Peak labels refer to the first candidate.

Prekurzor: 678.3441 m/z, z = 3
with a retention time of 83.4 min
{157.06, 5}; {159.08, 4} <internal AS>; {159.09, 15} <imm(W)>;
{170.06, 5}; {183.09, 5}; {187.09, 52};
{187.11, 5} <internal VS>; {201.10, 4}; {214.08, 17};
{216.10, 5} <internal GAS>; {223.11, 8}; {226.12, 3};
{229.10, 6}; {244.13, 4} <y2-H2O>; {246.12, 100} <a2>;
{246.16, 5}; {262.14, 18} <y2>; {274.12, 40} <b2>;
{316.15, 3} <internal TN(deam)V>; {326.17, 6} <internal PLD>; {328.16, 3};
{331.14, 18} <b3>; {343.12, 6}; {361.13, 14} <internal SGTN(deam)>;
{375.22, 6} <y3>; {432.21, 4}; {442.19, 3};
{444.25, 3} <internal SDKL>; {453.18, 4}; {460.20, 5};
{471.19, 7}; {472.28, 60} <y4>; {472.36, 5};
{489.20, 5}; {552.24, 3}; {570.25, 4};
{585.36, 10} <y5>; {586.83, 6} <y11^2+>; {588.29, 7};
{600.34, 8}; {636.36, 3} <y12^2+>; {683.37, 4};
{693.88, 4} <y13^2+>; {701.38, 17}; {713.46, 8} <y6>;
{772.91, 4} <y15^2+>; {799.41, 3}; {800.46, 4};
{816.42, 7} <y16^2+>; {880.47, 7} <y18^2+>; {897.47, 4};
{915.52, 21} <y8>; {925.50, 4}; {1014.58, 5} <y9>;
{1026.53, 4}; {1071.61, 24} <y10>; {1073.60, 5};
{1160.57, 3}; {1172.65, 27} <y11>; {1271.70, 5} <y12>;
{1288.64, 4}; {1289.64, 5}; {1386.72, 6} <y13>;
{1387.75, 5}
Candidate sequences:
  SWGASGTN(deam)VTGVSDKLPLDK (98%)
Formula: C88H141N23O32
Calculated mass: 2032.0113 Da
Explained intensity: 65%
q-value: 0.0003

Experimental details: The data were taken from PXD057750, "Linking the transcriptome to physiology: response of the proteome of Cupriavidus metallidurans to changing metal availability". The sample is from Cupriavidus metallidurans CH34. Digestion protease: trypsin. The spectra come from Orbitrap Exploris 480, and fragmentation was by HCD.